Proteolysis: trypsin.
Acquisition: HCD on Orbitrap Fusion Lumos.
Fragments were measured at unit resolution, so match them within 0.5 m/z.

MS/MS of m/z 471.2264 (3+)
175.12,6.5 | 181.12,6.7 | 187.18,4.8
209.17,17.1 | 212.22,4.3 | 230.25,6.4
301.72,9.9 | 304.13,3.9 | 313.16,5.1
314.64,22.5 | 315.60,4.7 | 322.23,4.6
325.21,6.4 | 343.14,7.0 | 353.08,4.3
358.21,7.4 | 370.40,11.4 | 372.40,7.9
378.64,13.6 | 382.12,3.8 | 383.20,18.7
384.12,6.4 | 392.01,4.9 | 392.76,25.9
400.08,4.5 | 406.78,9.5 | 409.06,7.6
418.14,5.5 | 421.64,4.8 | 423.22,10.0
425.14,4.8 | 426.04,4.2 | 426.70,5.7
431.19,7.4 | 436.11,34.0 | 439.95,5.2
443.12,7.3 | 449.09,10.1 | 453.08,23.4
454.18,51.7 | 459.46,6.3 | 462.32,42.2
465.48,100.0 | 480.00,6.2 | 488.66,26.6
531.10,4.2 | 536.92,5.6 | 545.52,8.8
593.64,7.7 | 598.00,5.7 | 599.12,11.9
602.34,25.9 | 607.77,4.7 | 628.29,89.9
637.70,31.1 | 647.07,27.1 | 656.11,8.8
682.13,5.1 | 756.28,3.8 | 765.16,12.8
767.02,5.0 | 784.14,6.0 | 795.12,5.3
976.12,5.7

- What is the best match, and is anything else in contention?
  HALNPNHPC(+125.05)QR, high, 99%

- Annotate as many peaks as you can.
  175.12 is y1 | 209.17 is b2 | 304.13 is b3-18 | 314.64 is y4(2+) | 322.23 is b3 | 383.20 is y5(2+) | 392.76 is b7(2+) | 418.14 is b4-18 | 436.11 is b4 | 465.48 is parent-18(3+) | 488.66 is y7(2+) | 531.10 is y3 | 545.52 is y8(2+) | 602.34 is y9(2+) | 628.29 is y4 | 637.70 is y10(2+) | 647.07 is b6 | 765.16 is y5

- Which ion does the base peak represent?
  The peak at m/z 465.48 is parent-18(3+): the whole peptide after loss of water.